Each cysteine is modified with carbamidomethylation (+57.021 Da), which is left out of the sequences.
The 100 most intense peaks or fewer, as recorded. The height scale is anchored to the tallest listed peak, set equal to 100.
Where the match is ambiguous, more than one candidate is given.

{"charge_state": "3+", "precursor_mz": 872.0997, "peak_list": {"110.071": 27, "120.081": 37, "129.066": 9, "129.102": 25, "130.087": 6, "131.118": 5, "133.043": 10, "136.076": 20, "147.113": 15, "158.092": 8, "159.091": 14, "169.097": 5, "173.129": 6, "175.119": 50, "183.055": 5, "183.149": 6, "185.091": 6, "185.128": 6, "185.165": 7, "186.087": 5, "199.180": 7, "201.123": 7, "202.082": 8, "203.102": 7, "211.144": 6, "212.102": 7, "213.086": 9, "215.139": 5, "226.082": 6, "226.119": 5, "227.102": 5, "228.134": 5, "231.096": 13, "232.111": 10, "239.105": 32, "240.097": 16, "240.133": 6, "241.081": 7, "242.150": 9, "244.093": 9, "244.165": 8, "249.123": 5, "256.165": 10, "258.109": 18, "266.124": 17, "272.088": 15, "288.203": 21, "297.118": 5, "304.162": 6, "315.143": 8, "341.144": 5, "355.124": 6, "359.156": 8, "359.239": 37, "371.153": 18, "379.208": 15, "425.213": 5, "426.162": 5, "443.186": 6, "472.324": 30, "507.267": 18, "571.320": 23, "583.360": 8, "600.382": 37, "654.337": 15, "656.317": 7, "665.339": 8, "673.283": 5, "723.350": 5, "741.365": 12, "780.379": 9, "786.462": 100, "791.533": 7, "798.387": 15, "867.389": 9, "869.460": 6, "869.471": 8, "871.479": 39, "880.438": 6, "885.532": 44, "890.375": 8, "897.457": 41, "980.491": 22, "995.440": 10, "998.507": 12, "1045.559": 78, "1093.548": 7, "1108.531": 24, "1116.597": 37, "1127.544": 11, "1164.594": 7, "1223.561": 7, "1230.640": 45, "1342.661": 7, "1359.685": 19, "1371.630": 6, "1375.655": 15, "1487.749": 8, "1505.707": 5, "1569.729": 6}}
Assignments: 175.119 -> y1 +R | 288.203 -> y2 +L | 359.239 -> y3 +A | 472.324 -> y4 +L | 600.382 -> y5 +Q | 786.462 -> y6 +W | 885.532 -> y7 +V | 1045.559 -> y8 +C | 1116.597 -> y9 +A | 1230.640 -> y10 +N | 1359.685 -> y11 +E | 1487.749 -> y12 +Q | 242.150 -> b2 +LQ | 379.208 -> b3 +H | 507.267 -> b4 +Q | 654.337 -> b5 +F | 741.365 -> b6 +S | 798.387 -> b7 +G | 897.457 -> b8 +V | 998.507 -> b9 +T | 1127.544 -> b10 +E | 1569.729 -> b14 | 158.092 -> y1-NH3 | 583.360 -> y5-NH3 | 1342.661 -> y11-NH3 | 723.350 -> b6-H2O | 780.379 -> b7-H2O | 880.438 -> b8-NH3 | 980.491 -> b9-H2O | 869.460 -> a8 | 173.129 -> int VT-CO | 185.128 -> int LA | 186.087 -> int NA | 201.123 -> int VT | 203.102 -> int TE-CO | 213.086 -> int TE-H2O | 226.082 -> int EN-H2O | 231.096 -> int TE | 240.097 -> int EQ-H2O | 244.093 -> int EN | 258.109 -> int EQ | 266.124 -> int QH | 315.143 -> int WQ | 341.144 -> int TEQ-H2O | 359.156 -> int TEQ | 443.186 -> int QENA | 110.071 -> imm. H | 120.081 -> imm. F | 133.043 -> imm. C(cam) | 159.091 -> imm. W
Best hit: LQHQFSGVTEQENACVWQLALR, probability 0.99
Chemical formula: C114H176N34O35S | Backbone bonds with an ion: 20 of 21

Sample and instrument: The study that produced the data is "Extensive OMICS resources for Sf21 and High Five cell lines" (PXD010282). The study covers Spodoptera frugiperda and Trichoplusia ni. Digestion: trypsin. Processing: isotope clusters collapsed and converted to charge 1; other peaks left as measured.